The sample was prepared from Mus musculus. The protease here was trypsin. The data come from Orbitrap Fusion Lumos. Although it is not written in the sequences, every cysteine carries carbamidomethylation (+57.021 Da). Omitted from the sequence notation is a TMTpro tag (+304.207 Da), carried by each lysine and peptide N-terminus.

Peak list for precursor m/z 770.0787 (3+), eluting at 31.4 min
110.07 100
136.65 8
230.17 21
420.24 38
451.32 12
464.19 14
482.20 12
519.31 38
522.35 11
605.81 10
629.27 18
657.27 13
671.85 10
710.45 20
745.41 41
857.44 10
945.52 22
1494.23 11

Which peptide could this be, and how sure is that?
DVPELSQHMQESTAK [confident, 99%]

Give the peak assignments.
imm H at 110.07, b1 at 420.24, y1 at 451.32, b2 at 519.31, y2 at 522.35, b8^2 at 605.81, y4 at 710.45, b4 at 745.41, b6 at 945.52